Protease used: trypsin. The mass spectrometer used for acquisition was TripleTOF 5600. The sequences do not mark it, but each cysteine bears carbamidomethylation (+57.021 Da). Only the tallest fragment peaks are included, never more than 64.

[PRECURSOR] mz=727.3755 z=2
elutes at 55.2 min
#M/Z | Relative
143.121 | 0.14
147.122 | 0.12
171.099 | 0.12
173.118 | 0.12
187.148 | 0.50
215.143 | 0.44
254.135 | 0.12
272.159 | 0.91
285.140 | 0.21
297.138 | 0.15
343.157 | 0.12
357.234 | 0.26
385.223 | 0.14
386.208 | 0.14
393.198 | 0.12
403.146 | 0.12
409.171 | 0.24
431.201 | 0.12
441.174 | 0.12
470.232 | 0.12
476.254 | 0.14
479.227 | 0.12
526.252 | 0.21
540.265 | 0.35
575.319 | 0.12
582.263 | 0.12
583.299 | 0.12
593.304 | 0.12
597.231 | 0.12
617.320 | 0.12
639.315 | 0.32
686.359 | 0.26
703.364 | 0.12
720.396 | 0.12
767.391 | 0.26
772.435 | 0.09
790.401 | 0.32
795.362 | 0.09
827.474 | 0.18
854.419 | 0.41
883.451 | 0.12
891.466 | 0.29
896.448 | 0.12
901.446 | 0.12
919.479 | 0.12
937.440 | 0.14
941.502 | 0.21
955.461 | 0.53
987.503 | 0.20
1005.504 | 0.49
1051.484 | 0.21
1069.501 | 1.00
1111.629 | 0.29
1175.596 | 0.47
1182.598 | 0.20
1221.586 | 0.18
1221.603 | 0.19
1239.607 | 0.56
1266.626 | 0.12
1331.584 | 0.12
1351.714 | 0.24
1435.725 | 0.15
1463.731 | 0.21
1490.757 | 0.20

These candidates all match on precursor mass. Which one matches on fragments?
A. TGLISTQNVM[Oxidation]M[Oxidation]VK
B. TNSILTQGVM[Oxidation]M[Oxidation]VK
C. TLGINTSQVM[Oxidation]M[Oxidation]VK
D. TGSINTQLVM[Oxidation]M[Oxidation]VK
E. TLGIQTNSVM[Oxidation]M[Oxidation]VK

C
The b and y ions that match come to 4 for A, 1 for B, 9 for C, 1 for D and 6 for E.

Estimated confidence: 99%
Annotated peaks: 1069.501 (y9) | 272.159 (b3) | 1239.607 (y11) | 955.461 (y8) | 1005.504 (y9-CH4SO) | 215.143 (b2) | 854.419 (y7) | 639.315 (y5) | 891.466 (y8-CH4SO) | 767.391 (y6) | 526.252 (y9-H2O 2+) | 1051.484 (y9-H2O) | 1182.598 (y10) | 1221.603 (y11-H2O) | 476.254 (y4-CH4SO) | 937.440 (y8-H2O) | 583.299 (b6-NH3)